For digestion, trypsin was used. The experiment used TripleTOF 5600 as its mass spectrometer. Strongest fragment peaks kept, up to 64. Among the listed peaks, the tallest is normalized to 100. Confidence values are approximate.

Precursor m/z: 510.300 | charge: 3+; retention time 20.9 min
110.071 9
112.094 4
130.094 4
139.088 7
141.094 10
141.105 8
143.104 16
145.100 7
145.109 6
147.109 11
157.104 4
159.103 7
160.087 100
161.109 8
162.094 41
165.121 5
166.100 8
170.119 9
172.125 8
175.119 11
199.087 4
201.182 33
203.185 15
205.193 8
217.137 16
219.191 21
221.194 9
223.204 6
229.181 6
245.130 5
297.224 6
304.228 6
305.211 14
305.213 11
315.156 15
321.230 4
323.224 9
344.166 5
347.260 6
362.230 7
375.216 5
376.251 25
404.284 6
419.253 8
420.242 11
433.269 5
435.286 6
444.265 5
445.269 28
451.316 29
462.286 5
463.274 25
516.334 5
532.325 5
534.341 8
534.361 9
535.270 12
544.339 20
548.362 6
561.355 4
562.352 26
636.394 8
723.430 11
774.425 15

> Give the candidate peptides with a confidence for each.
[iTRAQ8plex]-ASVPFSGQK[iTRAQ8plex] (99%)

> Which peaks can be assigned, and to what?
305.21  tag ion
376.25  b1
435.29  a2
445.27  b2-H2O
451.32  y1
463.27  b2
534.36  a3
544.34  b3-H2O
562.35  b3
636.39  y3
723.43  y4

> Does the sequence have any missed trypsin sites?
There are none.

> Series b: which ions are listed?
b1, b2 and b3.

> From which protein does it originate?
Xaa-Pro dipeptidase (Pepd, Q11136), residues 485 to 493.